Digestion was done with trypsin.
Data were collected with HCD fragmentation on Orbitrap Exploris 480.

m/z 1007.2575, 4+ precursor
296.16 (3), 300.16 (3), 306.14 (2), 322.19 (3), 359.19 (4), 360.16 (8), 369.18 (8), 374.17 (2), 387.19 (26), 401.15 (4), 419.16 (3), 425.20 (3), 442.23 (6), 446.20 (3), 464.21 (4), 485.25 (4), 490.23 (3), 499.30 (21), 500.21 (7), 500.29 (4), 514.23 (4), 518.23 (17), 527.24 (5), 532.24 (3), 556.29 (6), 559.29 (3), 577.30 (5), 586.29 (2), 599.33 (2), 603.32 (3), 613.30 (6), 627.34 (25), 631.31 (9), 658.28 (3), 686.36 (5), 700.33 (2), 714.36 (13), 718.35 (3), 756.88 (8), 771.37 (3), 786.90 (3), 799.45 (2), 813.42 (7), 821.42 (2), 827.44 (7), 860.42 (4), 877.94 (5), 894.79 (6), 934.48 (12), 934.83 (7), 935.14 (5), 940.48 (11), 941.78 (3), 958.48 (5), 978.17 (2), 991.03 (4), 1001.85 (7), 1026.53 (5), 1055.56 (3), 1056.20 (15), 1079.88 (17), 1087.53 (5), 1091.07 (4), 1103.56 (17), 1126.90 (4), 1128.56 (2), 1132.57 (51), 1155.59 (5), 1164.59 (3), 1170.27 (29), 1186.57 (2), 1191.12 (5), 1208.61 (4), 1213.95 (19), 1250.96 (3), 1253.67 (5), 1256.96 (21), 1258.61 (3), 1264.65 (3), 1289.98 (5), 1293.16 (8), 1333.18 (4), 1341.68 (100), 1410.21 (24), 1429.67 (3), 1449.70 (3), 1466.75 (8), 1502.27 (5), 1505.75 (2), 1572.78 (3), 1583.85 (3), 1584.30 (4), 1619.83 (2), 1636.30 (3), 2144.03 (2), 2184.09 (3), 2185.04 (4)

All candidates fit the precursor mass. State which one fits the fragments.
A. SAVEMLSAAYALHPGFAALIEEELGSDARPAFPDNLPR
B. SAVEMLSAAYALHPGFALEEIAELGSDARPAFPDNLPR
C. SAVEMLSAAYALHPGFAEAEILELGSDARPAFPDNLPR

C

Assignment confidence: 99%
Marked peaks: internal-AVE 300.16 | internal-AAY 306.14 | internal-ALH 322.19 | a4 359.19 | internal-VEM 360.16 | b4-H2O 369.18 | internal-EML 374.17 | b4 387.19 | internal-YALH 485.25 | y4 499.30 | b5-H2O 500.21 | b5 518.23 | a6 603.32 | b6-H2O 613.30 | y11++ 627.34 | b6 631.31 | b7-H2O 700.33 | b7 718.35 | y14++ 756.88 | b8-H2O 771.37 | y15++ 813.42 | b9 860.42 | y16++ 877.94 | y25+++ 894.79 | y17++ 934.48 | y26+++ 940.48 | y27+++ 978.17 | y18++ 991.03 | y28+++ 1001.85 | y9 1026.53 | y19++ 1055.56 | y29+++ 1056.20 | y30+++ 1079.88 | y20++ 1091.07 | y31+++ 1103.56 | y32+++ 1132.57 | y21++ 1155.59 | y33+++ 1170.27 | y22++ 1191.12 | y34+++ 1213.95 | y11 1253.67 | y35+++ 1256.96 | y23++ 1264.65 | y36+++ 1289.98 | y24++ 1293.16 | y25-NH3++ 1333.18 | y25++ 1341.68 | y26++ 1410.21 | y27++ 1466.75 | y28++ 1502.27